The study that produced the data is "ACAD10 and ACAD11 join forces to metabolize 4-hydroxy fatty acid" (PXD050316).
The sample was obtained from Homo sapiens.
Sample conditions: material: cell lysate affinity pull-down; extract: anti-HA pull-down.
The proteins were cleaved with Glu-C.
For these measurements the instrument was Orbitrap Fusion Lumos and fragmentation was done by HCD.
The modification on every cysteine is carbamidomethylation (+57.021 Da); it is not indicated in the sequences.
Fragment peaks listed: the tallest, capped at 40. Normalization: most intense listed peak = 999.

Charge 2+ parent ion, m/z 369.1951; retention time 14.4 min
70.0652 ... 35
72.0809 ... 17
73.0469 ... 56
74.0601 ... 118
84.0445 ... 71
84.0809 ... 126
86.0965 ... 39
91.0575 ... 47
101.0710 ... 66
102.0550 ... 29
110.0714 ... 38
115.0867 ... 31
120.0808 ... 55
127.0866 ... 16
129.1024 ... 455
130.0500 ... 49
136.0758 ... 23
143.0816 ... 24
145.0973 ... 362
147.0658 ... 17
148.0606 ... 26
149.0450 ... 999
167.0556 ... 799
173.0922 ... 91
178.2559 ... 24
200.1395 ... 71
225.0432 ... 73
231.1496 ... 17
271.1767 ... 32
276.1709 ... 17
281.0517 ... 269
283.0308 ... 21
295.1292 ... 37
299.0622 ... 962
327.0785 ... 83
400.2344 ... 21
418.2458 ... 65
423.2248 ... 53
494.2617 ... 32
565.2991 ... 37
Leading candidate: TAAAKFE, medium, 80%; or TAAAFEK, very low, 10%; or TAAALAYG, very low, 10%
More than one peptide fits the precursor and some of the fragments.
Assignments for the leading candidate:
mz,ion
145.0973,a2
84.0809,immonium K-NH3
74.0601,a1
173.0922,b2
84.0445,immonium E-H2O
120.0808,immonium F
423.2248,y3
130.0500,y1-H2O
295.1292,y2
565.2991,y5
494.2617,y4
102.0550,immonium E
148.0606,y1